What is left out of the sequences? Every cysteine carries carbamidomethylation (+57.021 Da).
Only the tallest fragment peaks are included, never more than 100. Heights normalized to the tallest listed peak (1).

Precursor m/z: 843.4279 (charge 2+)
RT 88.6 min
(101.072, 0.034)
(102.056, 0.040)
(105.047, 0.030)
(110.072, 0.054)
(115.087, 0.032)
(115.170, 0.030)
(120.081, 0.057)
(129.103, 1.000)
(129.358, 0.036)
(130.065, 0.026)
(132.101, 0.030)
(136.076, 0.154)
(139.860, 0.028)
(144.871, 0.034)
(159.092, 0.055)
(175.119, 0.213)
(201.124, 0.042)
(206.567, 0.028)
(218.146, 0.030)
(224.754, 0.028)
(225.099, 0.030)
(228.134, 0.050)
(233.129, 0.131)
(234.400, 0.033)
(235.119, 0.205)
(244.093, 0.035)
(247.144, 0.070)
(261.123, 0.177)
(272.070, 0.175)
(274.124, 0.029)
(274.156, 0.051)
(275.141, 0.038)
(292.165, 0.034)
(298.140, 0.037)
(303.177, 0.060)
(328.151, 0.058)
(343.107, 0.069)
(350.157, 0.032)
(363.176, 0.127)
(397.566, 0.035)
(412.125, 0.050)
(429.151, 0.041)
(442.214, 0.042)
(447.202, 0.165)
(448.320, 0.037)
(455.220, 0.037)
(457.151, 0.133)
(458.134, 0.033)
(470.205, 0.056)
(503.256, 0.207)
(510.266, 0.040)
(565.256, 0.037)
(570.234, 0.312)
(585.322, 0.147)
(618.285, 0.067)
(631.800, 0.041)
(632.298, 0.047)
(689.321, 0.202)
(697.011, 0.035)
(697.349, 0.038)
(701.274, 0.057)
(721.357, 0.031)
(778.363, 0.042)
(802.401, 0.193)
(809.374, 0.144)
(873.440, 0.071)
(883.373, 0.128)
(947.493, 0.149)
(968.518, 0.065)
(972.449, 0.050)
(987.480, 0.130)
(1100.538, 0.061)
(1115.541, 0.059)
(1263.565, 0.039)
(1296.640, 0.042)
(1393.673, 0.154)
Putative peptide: GQRASLEAAIADAEQR
Certainty: 90%
Also possible: nothing close
Mods: none | Bond coverage: 7 of 15 | Observed mass: 1684.841 Da
Annotated peaks:
101.072  imm Q
102.056  imm E
175.119  y1
303.177  y2
503.256  y4
618.285  y5
689.321  y6
802.401  y7
873.440  y8

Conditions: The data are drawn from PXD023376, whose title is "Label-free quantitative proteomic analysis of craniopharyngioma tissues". Source organism: Homo sapiens. Conditions of this sample: material: tumor tissue; clinical group: adamantinomatous craniopharyngioma. Proteolysis was carried out with trypsin. Data were collected with HCD fragmentation on Q Exactive Plus.